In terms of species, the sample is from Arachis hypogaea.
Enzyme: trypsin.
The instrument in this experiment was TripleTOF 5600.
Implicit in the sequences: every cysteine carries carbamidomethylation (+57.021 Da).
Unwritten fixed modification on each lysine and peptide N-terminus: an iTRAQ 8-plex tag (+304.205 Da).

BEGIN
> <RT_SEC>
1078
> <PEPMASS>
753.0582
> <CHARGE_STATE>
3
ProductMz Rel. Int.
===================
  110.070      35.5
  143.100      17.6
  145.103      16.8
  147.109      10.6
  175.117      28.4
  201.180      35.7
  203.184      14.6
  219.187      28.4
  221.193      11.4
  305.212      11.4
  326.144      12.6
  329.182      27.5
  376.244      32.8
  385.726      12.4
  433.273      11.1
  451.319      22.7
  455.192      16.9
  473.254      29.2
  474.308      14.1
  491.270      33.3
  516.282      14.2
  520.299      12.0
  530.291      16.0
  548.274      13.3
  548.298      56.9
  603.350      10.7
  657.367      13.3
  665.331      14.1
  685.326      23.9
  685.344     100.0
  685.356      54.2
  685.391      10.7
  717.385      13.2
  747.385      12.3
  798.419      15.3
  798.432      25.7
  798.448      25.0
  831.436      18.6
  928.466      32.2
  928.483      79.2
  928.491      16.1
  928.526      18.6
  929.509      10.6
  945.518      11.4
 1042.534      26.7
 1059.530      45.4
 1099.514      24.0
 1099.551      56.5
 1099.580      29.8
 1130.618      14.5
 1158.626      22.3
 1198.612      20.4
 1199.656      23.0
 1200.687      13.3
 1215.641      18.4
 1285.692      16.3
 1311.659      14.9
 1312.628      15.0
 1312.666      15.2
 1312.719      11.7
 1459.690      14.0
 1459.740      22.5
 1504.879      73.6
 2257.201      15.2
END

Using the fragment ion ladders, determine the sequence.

The precursor has m/z 753.0582 and charge 3+, which gives a neutral mass of 2256.153 Da.

Starting from water plus a proton (19.018), the y series reads from the C-terminus:
y1 175.117: +156.099 = R
y(n) 474.308: +299.191 = a gap, not read here
y(n) 603.350: +129.042 = E
y(n) 717.385: +114.035 = N
y(n) 831.436: +114.051 = N
y(n) 928.483: +97.047 = P
y(n) 1042.534: +114.051 = N
y(n) 1099.551: +57.017 = G
y(n) 1198.612: +99.061 = V
y(n) 1312.666: +114.054 = N
y(n) 1459.740: +147.074 = F
Final y -> MH+: 797.42 = a gap, not read here

b ladder, read from the N-terminal end, beginning with a proton (1.007):
b1 376.244: +375.237 = A with the terminal +304.21
b2 491.270: +115.026 = perhaps D
b3 548.298: +57.028 = G
b4 685.356: +137.058 = H
b5 798.448: +113.092 = L/I
b6 945.518: +147.070 = F
b8 1158.626: +213.108 = a gap that could be G + R, or N + V
b9 1215.641: +57.015 = G

That gives A[115.026 Da]GHLFNVGNPNNE[299.191 Da]R; these steps do not settle the rest. L is written for L/I.

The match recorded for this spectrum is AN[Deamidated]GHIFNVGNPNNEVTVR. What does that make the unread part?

N[Deamidated] accounts for the 115.026 gap (calc. 115.027).
VTV accounts for the 299.191 gap (calc. 299.185).
Peptide mass: 2256.155 Da (calculated).

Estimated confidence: near certain
Explained peaks:
110.070 → imm(H)
175.117 → y1
305.212 → tag ion
326.144 → internal NPN
376.244 → b1
455.192 → internal PNNE
473.254 → b6^2
474.308 → y4
491.270 → b2
520.299 → a3
530.291 → b3-H2O
548.298 → b3
603.350 → y5
657.367 → a4
685.356 → b4
717.385 → y6
747.385 → precursor-NH3^3
798.448 → b5
831.436 → y7
928.483 → y8
945.518 → b6
1042.534 → y9
1099.551 → y10
1158.626 → b8
1198.612 → y11
1215.641 → b9
1311.659 → b10-H2O
1312.666 → y12
1459.740 → y13